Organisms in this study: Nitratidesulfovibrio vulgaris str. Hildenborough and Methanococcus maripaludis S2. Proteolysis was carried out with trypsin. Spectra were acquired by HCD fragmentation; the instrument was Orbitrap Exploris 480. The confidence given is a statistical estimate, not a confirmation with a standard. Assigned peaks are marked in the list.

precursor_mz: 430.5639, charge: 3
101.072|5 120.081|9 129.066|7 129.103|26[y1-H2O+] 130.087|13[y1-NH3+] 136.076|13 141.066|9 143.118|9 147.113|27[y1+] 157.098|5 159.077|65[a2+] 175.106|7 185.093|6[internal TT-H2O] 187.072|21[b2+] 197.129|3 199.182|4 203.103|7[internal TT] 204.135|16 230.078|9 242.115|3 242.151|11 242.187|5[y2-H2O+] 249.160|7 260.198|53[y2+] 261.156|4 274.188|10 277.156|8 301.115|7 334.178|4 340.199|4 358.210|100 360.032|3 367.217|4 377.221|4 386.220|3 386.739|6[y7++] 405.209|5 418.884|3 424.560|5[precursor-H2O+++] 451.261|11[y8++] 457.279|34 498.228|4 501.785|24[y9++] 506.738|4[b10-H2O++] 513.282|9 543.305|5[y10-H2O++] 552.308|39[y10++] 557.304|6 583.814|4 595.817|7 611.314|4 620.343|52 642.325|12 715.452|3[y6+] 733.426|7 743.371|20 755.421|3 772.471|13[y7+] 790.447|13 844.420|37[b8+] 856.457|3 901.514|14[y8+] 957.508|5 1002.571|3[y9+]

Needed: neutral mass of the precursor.
1288.670 Da, the result of (m/z minus 1.00728) times 3.

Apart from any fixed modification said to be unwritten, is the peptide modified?
The answer is no.

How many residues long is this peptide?
Residues: 12.

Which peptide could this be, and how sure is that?
DATTEGLRADLK
P(correct): 99%
Other possibilities: n/a
Probably mixed in: AGLYVPGGK (2+, m/z 431.25): b2+ 129.066, y2+ 204.135, b3+ 242.151, y3+ 261.156, y4+ 358.210, y5+ 457.279, y6+ 620.343, y7+ 733.426, y8+ 790.447